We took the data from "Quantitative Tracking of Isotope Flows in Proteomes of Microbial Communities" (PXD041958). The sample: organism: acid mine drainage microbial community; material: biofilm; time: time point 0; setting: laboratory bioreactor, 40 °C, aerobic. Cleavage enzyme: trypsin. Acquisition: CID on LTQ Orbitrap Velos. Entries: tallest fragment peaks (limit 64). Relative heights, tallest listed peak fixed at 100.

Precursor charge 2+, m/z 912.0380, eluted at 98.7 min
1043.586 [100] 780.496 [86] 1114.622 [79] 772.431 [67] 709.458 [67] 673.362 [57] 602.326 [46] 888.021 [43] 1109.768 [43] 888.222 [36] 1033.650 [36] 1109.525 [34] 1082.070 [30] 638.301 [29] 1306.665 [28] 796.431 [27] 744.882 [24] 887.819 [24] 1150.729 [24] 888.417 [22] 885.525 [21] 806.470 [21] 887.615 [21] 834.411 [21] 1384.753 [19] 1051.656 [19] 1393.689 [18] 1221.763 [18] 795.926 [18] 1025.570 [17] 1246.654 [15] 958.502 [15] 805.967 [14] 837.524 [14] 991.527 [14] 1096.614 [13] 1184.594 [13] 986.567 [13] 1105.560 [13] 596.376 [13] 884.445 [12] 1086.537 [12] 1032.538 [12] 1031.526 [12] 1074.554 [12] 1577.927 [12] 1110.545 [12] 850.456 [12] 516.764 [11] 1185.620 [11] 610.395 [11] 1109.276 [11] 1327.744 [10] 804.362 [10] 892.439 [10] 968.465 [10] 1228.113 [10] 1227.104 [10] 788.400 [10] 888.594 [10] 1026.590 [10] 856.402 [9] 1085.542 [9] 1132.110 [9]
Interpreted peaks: [(1043.586, "y10+"), (780.496, "b9+"), (1114.622, "y11+"), (772.431, "y7+"), (709.458, "b8+"), (673.362, "y6+"), (602.326, "y5+"), (1033.650, "b12-H2O+"), (1150.729, "b13+"), (885.525, "y8+"), (806.470, "y17++ M+1"), (1384.753, "y15+"), (1051.656, "b12+"), (1221.763, "b14+"), (1025.570, "y10-H2O+"), (805.967, "y17++"), (837.524, "b10+"), (1096.614, "y11-H2O+"), (986.567, "y9+"), (1577.927, "b17+"), (610.395, "b7+"), (1327.744, "y14+")]
ID: IVILGGGVAGTIVANQ[+0.9840]LAR [fair] or IVILGGGVAGTIVAN[+0.9840]QLAR [speculative]
Neutral mass: 1822.061 Da